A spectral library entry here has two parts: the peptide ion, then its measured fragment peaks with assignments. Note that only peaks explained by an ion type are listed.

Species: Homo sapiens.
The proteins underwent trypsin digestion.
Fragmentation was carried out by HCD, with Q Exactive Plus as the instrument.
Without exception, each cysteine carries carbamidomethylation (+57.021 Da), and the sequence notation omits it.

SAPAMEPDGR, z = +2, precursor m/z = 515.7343
436.700 = 100 (y8^2+)
704.304 = 97 (y6)
775.338 = 65 (y7)
444.218 = 53 (y4)
232.140 = 38 (y2)
573.264 = 36 (y5)
175.119 = 34 (y1)
131.082 = 28 (a2)
159.077 = 15 (b2)
158.093 = 11 (y1-NH3)
Confidence in the match: very high, 99%

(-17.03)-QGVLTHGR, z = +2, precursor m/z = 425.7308
470.247 = 100 (y4)
369.199 = 65 (y3)
232.141 = 46 (y2)
110.071 = 45 (imm H)
175.119 = 38 (y1)
583.332 = 32 (y5)
292.170 = 29 (y5^2+)
235.627 = 29 (y4^2+)
416.724 = 16 (p-H2O^2+)
240.135 = 15 (a3)
215.139 = 13 (internal LT)
197.129 = 12 (internal LT-H2O)
353.219 = 11 (a4)
619.320 = 10 (b6)
482.261 = 10 (b5)
268.130 = 7 (b3)
158.092 = 4 (y1-NH3)
381.214 = 4 (b4)
187.144 = 4 (internal LT-CO)
Confidence in the match: very high, 99%

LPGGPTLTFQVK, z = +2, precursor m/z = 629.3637
572.821 = 100 (y11^2+)
1047.580 = 32 (y10)
990.552 = 13 (y9)
147.113 = 12 (y1)
183.149 = 12 (a2)
933.540 = 12 (y8)
129.102 = 12 (y1-H2O)
155.081 = 10 (internal PG)
622.353 = 8 (y5)
120.081 = 7 (imm F)
212.103 = 7 (internal PGG)
1144.640 = 7 (y11)
211.144 = 7 (b2)
735.439 = 6 (y6)
246.182 = 6 (y2)
467.273 = 5 (y8^2+)
564.320 = 5 (y11-H2O^2+ iso1)
268.165 = 4 (b3)
521.308 = 4 (y4)
563.818 = 4 (y11-H2O^2+)
130.086 = 4 (y1-NH3)
325.186 = 4 (b4)
505.281 = 4 (b6-H2O)
1012.546 = 3 (b10)
836.487 = 3 (y7)
884.490 = 3 (b9)
127.087 = 3 (internal PG-CO)
737.417 = 2 (b8)
374.243 = 2 (y3)
276.134 = 2 (internal FQ)
297.191 = 2 (a4)
Confidence in the match: very high, 99%

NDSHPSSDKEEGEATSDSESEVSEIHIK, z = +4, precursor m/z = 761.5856
726.415 = 100 (y6)
825.482 = 57 (y7)
893.855 = 46 (b17^2+)
1041.558 = 33 (y9)
1001.888 = 26 (b19^2+)
217.082 = 24 (internal SE)
454.169 = 23 (b4)
1109.943 = 23 (b21^2+)
937.359 = 21 (b18^2+)
1036.898 = 21 (b20-NH3^2+)
1036.412 = 20 (b20-H2O^2+)
954.520 = 20 (y8)
928.869 = 19 (b18-NH3^2+)
397.256 = 19 (y3)
993.396 = 18 (b19-H2O^2+ iso1)
199.071 = 16 (internal SE-H2O)
110.072 = 15 (imm H)
639.384 = 15 (y5)
928.364 = 14 (b18-H2O^2+)
510.341 = 13 (y4)
521.282 = 13 (y9^2+)
792.828 = 12 (b15^2+)
1045.405 = 12 (b20^2+)
992.889 = 11 (b19-H2O^2+)
706.780 = 11 (b13^2+)
742.804 = 11 (b14^2+ iso1)
783.828 = 11 (b15-H2O^2+)
757.334 = 10 (p-NH3^4+)
147.113 = 9 (y1)
467.225 = 9 (internal SEIH)
426.172 = 9 (a4)
413.248 = 9 (y7^2+)
742.303 = 8 (b14^2+)
129.102 = 8 (y1-H2O)
613.751 = 8 (b11^2+)
840.313 = 7 (b8)
251.153 = 7 (internal IH)
784.315 = 7 (b15-NH3^2+)
836.346 = 7 (b16^2+)
757.583 = 7 (p-NH3^4+ iso1)
260.197 = 6 (y2)
363.711 = 6 (y6^2+)
884.844 = 6 (b17-H2O^2+)
1100.931 = 6 (b21-H2O^2+)
436.156 = 5 (b4-H2O)
Confidence in the match: very high, 99%

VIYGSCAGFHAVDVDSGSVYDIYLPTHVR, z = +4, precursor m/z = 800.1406
185.165 = 100 (a2)
609.347 = 84 (y5)
885.496 = 53 (y7)
213.160 = 41 (b2)
136.076 = 40 (imm Y)
722.433 = 31 (y6)
1113.605 = 29 (y9)
1276.670 = 28 (y10)
998.576 = 19 (y8)
305.176 = 9 (y5^2+)
995.793 = 8 (y27^3+)
175.119 = 6 (y1)
638.837 = 5 (y10^2+)
941.446 = 5 (y26^3+)
277.157 = 4 (internal IY)
110.071 = 4 (imm H)
279.099 = 4 (internal YD)
803.917 = 3 (y14^2+)
499.791 = 3 (y8^2+)
249.161 = 3 (internal IY-CO)
512.292 = 3 (y4)
1375.739 = 3 (y11)
392.181 = 3 (internal YDI)
1018.011 = 3 (y18^2+)
Confidence in the match: very high, 99%